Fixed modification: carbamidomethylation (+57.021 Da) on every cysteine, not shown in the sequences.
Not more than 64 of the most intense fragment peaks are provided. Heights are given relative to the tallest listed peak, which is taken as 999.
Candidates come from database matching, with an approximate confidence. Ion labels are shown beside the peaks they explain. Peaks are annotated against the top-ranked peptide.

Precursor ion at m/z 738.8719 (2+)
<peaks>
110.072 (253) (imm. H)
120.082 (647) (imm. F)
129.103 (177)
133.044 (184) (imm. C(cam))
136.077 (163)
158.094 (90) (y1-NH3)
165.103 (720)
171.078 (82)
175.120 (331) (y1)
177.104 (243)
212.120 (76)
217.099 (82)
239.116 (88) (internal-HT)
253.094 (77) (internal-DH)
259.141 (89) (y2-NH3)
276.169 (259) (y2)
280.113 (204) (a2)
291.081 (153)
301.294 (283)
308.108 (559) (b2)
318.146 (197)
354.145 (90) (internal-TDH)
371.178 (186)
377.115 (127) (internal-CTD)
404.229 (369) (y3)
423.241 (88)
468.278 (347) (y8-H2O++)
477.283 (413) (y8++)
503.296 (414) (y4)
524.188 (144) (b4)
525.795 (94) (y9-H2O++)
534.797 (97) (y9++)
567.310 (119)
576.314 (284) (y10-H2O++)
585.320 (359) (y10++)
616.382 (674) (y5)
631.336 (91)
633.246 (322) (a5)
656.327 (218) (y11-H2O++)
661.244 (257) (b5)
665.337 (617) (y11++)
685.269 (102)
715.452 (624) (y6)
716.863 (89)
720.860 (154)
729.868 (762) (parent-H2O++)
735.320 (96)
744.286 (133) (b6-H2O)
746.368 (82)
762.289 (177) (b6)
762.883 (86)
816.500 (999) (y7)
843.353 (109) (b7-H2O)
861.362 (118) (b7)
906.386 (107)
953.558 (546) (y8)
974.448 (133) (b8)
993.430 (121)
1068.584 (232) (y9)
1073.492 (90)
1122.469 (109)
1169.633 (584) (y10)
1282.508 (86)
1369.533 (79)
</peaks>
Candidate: FCTDHTVLVQTR
Assignment confidence: almost certain
Lower-ranked matches: none close
PTMs: only the fixed ones; Chemical formula: C63H101N19O20S; Calculated mass: 1475.7191 Da; Explained intensity: 76%; Backbone bonds with an ion: 11 of 11; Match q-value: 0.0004; Protein: Fibronectin (FN1, P02751); Taxon: Homo sapiens; Observed mass: 1475.729 Da

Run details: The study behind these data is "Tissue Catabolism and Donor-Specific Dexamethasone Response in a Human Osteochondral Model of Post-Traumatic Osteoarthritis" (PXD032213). Organism: Homo sapiens. Recorded for this sample: material: explant culture medium; clinical group: normal (Collins grade 0-1); treatment: mechanical injury + TNF-alpha/IL-6/sIL-6R; dose: 60% strain impact; 25 ng/mL TNF-alpha + 50 ng/mL IL-6 + 250 ng/mL sIL-6R; time: pooled medium days 3-21; medium: low-glucose phenol red-free DMEM. Enzyme used for proteolysis: trypsin. Spectra were recorded on Q Exactive HF-X using HCD fragmentation.